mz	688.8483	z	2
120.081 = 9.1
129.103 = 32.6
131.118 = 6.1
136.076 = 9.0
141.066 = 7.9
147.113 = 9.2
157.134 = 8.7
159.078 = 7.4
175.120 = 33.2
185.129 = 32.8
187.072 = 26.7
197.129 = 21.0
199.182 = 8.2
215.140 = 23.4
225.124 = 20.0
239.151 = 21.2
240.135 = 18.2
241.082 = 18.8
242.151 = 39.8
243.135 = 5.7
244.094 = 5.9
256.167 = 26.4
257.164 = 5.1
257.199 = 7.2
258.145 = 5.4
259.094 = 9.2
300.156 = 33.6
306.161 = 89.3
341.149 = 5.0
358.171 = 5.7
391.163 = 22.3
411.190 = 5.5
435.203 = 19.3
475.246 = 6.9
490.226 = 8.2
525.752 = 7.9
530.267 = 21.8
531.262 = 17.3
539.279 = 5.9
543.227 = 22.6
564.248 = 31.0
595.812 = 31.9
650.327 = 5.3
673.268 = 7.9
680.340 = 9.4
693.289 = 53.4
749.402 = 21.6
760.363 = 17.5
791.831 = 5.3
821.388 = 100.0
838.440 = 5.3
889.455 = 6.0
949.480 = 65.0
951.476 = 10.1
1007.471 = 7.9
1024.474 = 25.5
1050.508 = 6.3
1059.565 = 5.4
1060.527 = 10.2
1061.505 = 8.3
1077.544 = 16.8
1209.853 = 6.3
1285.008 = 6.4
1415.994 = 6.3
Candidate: GELQKKEEEMR
Probability: 0.99
Alternatives: none close
Elemental formula: C56H97N17O21S
Backbone bonds with an ion: 9 of 10
Neutral mass: 1375.682 Da
Order taken from the database: G1-E2
Peak identities:
120.081 = 9.1 ?
129.103 = 32.6 ?
131.118 = 6.1 ?
136.076 = 9.0 ?
141.066 = 7.9 ?
147.113 = 9.2 ?
157.134 = 8.7 ?
159.078 = 7.4 a2
175.120 = 33.2 y1
185.129 = 32.8 ?
187.072 = 26.7 b2
197.129 = 21.0 ?
199.182 = 8.2 ?
215.140 = 23.4 internal EL-CO
225.124 = 20.0 internal EL-H2O
239.151 = 21.2 ?
240.135 = 18.2 internal KE-H2O
241.082 = 18.8 internal EE-H2O
242.151 = 39.8 internal LQ
243.135 = 5.7 internal EL
244.094 = 5.9 ?
256.167 = 26.4 ?
257.164 = 5.1 internal QK
257.199 = 7.2 internal KK
258.145 = 5.4 internal KE
259.094 = 9.2 internal EE
300.156 = 33.6 b3
306.161 = 89.3 y2
341.149 = 5.0 ?
358.171 = 5.7 ?
391.163 = 22.3 ?
411.190 = 5.5 y6²⁺
435.203 = 19.3 y3
475.246 = 6.9 y7²⁺
490.226 = 8.2 ?
525.752 = 7.9 ?
530.267 = 21.8 y8-H2O²⁺
531.262 = 17.3 ?
539.279 = 5.9 y8²⁺
543.227 = 22.6 ?
564.248 = 31.0 y4
595.812 = 31.9 y9²⁺
650.327 = 5.3 ?
673.268 = 7.9 ?
680.340 = 9.4 precursor-NH3²⁺
693.289 = 53.4 y5
749.402 = 21.6 ?
760.363 = 17.5 ?
791.831 = 5.3 ?
821.388 = 100.0 y6
838.440 = 5.3 ?
889.455 = 6.0 ?
949.480 = 65.0 y7
951.476 = 10.1 ?
1007.471 = 7.9 ?
1024.474 = 25.5 ?
1050.508 = 6.3 ?
1059.565 = 5.4 ?
1060.527 = 10.2 y8-NH3
1061.505 = 8.3 ?
1077.544 = 16.8 y8
1209.853 = 6.3 ?
1285.008 = 6.4 ?
1415.994 = 6.3 ?

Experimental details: This sample is of Homo sapiens origin. Fragmented by HCD.